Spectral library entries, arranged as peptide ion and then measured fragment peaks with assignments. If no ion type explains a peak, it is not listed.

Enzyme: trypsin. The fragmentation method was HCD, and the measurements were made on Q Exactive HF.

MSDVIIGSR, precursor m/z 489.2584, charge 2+
129.113 40 R immonium
143.118 72 int IG-CO
158.092 154 y1-NH3
171.113 39 int IG
175.119 422 y1
185.165 79 int VI-CO
187.108 272 int DV-CO
191.085 797 a2
199.181 94 int II-CO
201.069 125 b2-H2O
203.066 60 int SD
213.159 47 int VI
215.103 76 int DV
219.080 340 b2
227.176 44 int II
245.126 104 y2-NH3
262.152 84 y2
316.097 263 b3-H2O
319.173 540 y3
328.188 66 int DVI
334.107 666 b3
405.180 197 a4
415.227 210 y4-NH3
432.257 881 y4
433.177 98 b4
528.315 43 y5-NH3
545.341 999 y5
644.411 487 y6
759.436 557 y7
828.454 71 y8-H2O
846.469 628 y8
Est. probability: 99%

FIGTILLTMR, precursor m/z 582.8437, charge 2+
120.081 999 F immonium
143.118 18 int IG-CO
158.092 16 y1-NH3
159.076 18 int GT
171.113 16 int IG
175.119 103 y1
187.145 23 int TI-CO
197.129 15 int TI-H2O
199.181 279 int IL-CO
215.139 41 int TI
227.175 180 int IL
233.165 769 a2
254.150 62 int IGT-H2O
261.160 131 b2
272.160 30 int IGT
289.133 24 y2-NH3
306.159 24 y2
310.213 12 int TIL-H2O
318.182 29 b3
328.224 28 int TIL
385.245 27 int IGTI
390.182 21 y3-NH3
401.219 28 b4-H2O
407.207 41 y3
419.229 14 b4
503.269 13 y4-NH3
520.292 76 y4
633.375 161 y5
746.459 89 y6
847.504 45 y7
886.517 48 y8-H2O
904.529 436 y8
1017.614 23 y9
Est. probability: 99%

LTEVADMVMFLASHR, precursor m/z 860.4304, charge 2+
120.081 601 F immonium
143.118 107 int VA-CO
157.134 81 int LA-CO
171.113 117 int VA
175.119 462 y1
185.129 72 int LA
187.144 271 a2
197.129 650 b2-H2O
201.124 271 int EV-CO
213.087 125 int TE-H2O
215.139 327 b2
229.118 154 int EV
231.097 200 int TE
286.141 82 int VAD
300.157 74 int EVA
326.172 699 b3-H2O
330.167 177 int TEV
344.183 312 b3
399.211 209 y3
401.207 86 int TEVA
443.255 100 b4
470.248 266 y4
583.334 264 y5
629.320 82 b6
730.402 423 y6
742.345 82 b7-H2O
760.360 107 b7
844.420 80 y7-NH3
960.510 634 y8
1091.549 540 y9
1206.578 705 y10
1277.613 999 y11
1376.683 269 y12
1505.729 155 y13
Est. probability: 99%

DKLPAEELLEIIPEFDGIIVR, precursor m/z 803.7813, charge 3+
120.081 150 F immonium
143.118 27 int GI-CO
169.097 24 int PA
171.113 29 int GI
175.119 111 y1
183.149 36 int LP-CO
199.181 34 int LL-CO
211.144 28 int LP
215.139 43 int EL-CO
226.119 35 b2-H2O
227.103 152 b2-NH3
227.176 24 int LL
243.134 73 int EL
244.131 45 b2
274.188 22 y2
298.141 34 int PAE
339.203 25 b3-H2O
356.218 26 int ELL
357.212 32 b3
374.172 29 int PEF
387.271 34 y3
427.181 46 int PAEE
489.198 36 int PEFD
523.288 55 y9^2+
540.266 66 int PAEEL
557.378 268 y5
653.352 62 int PAEELL
659.301 31 int PEFDGI
672.407 66 y6
783.391 119 b7
819.473 212 y7
896.474 166 b8
948.515 116 y8
1009.556 97 b9
1028.543 27 y9-NH3
1045.568 999 y9
1120.593 31 b10-H2O
1138.599 313 b10
1158.653 67 y10
1251.683 136 b11
1364.760 22 b12
Est. probability: 99%